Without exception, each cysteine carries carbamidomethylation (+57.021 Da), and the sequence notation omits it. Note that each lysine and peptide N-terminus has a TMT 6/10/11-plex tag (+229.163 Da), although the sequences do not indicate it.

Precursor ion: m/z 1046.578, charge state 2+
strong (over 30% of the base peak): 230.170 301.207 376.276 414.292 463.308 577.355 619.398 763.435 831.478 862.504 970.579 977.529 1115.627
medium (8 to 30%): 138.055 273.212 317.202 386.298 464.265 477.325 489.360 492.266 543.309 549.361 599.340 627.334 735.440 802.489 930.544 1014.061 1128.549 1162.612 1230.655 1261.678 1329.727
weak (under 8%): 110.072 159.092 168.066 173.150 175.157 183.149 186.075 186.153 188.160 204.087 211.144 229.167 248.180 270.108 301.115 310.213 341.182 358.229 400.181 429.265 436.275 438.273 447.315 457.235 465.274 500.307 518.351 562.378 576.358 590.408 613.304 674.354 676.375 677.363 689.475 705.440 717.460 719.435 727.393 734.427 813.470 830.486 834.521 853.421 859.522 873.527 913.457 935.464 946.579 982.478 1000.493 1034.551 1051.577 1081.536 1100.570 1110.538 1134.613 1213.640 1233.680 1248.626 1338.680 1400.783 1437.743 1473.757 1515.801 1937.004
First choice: ALYWVN[Deamidated]GQVPDGVSK
Confidence: 99%
Also possible: none close
PTMs: deamidation on N6 | Matched intensity: 67% | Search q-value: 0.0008 | Source protein: Apolipoprotein B-100 (APOB, P04114) | Location: 718-732 | Taxon: Homo sapiens
Peak annotations:
imm. W	159.092
cleaved tag	230.170
int. PDG	270.108
a1+	273.212
int. N[Deamidated]GQ	301.115
b1+	301.207
y1+	376.276
a2+	386.298
int. VN[Deamidated]GQ	400.181
b2+	414.292
y2+	463.308
a3+	549.361
y3+	562.378
b3+	577.355
y4+	619.398
y5+	734.427
a4+	735.440
b4+	763.435
y6-H2O+	813.470
y6+	831.478
b5+	862.504
y7+	930.544
b6+	977.529
b7+	1034.551
y9+	1115.627
a8+	1134.613
b8+	1162.612
y10+	1230.655
a9+	1233.680
b9+	1261.678
y11+	1329.727
b11+	1473.757
y12+	1515.801

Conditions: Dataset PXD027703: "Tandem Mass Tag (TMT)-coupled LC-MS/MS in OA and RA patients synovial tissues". This one is from Homo sapiens. Sample details: run type: fraction series; material: synovial tissue; mixed groups: rheumatoid arthritis pools and osteoarthritis pools; extract: high pH reversed-phase peptide fraction. The peptides come from proteins digested with trypsin. Instrument: Q Exactive; fragmentation: HCD.